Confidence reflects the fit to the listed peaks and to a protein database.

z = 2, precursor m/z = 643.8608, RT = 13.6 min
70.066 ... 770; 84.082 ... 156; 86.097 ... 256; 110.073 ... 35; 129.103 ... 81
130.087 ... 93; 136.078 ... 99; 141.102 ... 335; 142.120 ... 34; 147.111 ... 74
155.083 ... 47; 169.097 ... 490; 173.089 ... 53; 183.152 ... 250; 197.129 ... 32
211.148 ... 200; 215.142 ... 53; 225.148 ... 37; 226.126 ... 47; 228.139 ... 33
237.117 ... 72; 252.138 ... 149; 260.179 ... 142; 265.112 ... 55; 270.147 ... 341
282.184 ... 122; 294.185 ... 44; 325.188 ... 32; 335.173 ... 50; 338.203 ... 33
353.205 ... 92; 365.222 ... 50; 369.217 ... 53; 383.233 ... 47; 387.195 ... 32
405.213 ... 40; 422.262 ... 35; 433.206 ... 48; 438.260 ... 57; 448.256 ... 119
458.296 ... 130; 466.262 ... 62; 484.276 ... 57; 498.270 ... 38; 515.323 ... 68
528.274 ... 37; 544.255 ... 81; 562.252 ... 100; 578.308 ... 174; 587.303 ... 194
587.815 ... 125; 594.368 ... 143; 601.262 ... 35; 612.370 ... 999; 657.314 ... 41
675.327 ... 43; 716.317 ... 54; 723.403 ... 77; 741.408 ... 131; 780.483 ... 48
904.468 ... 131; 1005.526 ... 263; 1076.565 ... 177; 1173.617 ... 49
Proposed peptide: LPATYEPGPTLK
Confidence: good
Modified residues: none | Elemental formula: C60H95N13O18 | Mass error: +11.8 ppm | Backbone bonds with an ion: 9 of 11 | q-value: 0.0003
Peak annotations:
P immonium	70.07
K-NH3 immonium	84.08
L/I immonium	86.10
y1-H2O	129.10
y1-NH3	130.09
Y immonium	136.08
internal-PA-CO	141.10
y1	147.11
internal-PG	155.08
internal-PA	169.10
internal-AT	173.09
a2	183.15
internal-TL-H2O	197.13
b2	211.15
internal-TL	215.14
internal-PGP	252.14
internal-PAT	270.15
b3	282.18
b4-H2O	365.22
internal-GPTL	369.22
b4	383.23
internal-PATY	433.21
y4	458.30
internal-PGPTL	466.26
y5	515.32
b5-H2O	528.27
internal-PATYE	562.25
y11-H2O²⁺	578.31
y11²⁺	587.30
y6-H2O	594.37
y6	612.37
b6-H2O	657.31
b6	675.33
y7-H2O	723.40
y7	741.41
y8	904.47
y9	1005.53
y10	1076.57
y11	1173.62

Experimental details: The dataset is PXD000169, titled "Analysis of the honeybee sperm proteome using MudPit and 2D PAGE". Sample species: Apis mellifera. The sample: material: sperm; time: adult male, 2-3 weeks after emergence; method: MudPIT, strong cation exchange then C18, Agilent QTOF. enzyme=trypsin.